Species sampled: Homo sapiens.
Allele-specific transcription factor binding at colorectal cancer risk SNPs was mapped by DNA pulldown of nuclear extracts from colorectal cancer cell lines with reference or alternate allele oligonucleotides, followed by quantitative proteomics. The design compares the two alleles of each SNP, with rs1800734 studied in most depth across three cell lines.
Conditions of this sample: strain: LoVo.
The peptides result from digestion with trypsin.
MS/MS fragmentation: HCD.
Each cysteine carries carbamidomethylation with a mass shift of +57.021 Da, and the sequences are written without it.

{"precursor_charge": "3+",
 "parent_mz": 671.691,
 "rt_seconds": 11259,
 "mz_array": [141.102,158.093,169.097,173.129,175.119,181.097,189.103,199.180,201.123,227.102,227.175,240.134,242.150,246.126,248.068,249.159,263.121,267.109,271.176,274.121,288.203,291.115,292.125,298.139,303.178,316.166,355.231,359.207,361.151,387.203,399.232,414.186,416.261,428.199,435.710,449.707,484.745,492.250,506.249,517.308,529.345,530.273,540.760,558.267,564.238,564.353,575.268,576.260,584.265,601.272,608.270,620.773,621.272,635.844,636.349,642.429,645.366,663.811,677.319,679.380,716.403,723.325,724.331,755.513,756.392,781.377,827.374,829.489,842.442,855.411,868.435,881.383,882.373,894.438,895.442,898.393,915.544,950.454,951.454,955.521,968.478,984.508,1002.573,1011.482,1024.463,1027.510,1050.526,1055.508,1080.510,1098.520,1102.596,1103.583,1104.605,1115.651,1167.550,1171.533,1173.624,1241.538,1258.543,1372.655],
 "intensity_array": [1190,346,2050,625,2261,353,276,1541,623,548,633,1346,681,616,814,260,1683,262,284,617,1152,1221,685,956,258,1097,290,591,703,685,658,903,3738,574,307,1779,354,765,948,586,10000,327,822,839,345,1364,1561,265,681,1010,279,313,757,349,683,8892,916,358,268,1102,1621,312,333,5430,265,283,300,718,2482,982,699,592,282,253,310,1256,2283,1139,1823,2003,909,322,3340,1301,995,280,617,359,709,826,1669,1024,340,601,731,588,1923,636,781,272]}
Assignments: y1 +R (175.12), y2 +L (288.20), y3 +Q (416.26), y4 +L (529.35), y5 +L (642.43), y6 +L (755.51), y7 +C (915.54), y8 +S (1002.57), y9 +L (1115.65), b4 (601.27), b6 +PE (827.37), b6(2+) (414.19), b7(2+) +A (449.71), b8 +L (1011.48), b8(2+) (506.25), b9 +S (1098.52), b10 +C (1258.54), y1-NH3 (158.09), y2-NH3 (271.18), y3-NH3 (399.23), b7-NH3 (881.38), b9-H2O (1080.51), b9-H2O(2+) (540.76), b10-H2O(2+) (620.77), b10-NH3(2+) (621.27), b11-H2O(2+) (677.32), internal-LS-CO (173.13), internal-LL-CO (199.18), internal-LS (201.12), internal-PE (227.10), internal-LL (227.18), internal-LQ (242.15), internal-CL-CO (246.13), internal-SC (248.07), internal-EH (267.11), internal-CL (274.12), internal-PEA (298.14), internal-LLQ (355.23), internal-LSC (361.15)
Suggested sequence: (+43.01)-YKEHPEALSCLLLQLR 0.99
Elemental formula: C89H145N25O26S
Calculated monoisotopic mass: 2012.0513 Da
Share of listed intensity explained: 55%
Cleavages seen: 11 of 15
Measured neutral mass: 2012.051 Da
Another precursor seems to contribute: APAFLYDIYLR (2+, m/z 671.36): b2 (169.10), b3 (240.13), b4 (387.20), y4 (564.35), y5 (679.38), y6 (842.44), y7 (955.52), y8 (1102.60), y9 (1173.62)